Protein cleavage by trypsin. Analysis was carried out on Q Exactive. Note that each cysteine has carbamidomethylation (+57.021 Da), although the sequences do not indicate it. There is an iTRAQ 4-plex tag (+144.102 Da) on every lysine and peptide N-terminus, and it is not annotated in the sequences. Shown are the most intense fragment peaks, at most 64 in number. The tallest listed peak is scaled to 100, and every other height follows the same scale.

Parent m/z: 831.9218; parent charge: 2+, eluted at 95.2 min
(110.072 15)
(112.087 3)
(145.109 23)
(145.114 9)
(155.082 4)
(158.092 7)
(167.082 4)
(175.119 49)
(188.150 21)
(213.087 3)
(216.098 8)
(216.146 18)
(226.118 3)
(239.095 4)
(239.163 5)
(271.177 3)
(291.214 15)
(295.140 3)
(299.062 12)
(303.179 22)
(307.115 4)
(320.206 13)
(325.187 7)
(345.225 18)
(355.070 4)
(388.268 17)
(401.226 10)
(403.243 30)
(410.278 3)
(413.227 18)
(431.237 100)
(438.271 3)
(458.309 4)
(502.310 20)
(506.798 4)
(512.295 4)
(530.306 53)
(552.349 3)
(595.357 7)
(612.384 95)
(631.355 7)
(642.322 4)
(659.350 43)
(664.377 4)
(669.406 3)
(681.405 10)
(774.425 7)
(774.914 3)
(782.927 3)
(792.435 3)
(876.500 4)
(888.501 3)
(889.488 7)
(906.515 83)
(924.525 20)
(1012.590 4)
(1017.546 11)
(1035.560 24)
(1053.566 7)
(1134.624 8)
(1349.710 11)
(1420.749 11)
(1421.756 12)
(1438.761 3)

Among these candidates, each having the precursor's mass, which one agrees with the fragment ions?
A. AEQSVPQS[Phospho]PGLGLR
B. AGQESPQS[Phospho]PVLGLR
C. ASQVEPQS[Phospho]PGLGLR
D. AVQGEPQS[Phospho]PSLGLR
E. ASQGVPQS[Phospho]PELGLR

Final answer: C, ASQVEPQS[Phospho]PGLGLR.

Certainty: 99%
Peak identities: 175.119 = y1+; 345.225 = y3+; 458.309 = y4+; 612.384 = y6+; 216.146 = b1+; 303.179 = b2+; 431.237 = b3+; 530.306 = b4+; 659.350 = b5+; 158.092 = y1-NH3+; 271.177 = y2-NH3+; 595.357 = y6-NH3+; 681.405 = y7-H3PO4+; 906.515 = y9-H3PO4+; 1035.560 = y10-H3PO4+; 1134.624 = y11-H3PO4+; 1349.710 = y13-H3PO4+; 413.227 = b3-H2O+; 512.295 = b4-H2O+; 642.322 = b5-NH3+; 188.150 = a1+; 403.243 = a3+; 502.310 = a4+; 631.355 = a5+; 782.927 = parent-H3PO4++; 155.082 = int(PG); 216.098 = int(SQ); 226.118 = int(PQ); 325.187 = int(PGLG); 438.271 = int(PGLGL); 112.087 = immonium R-NH3; 145.109 = whole tag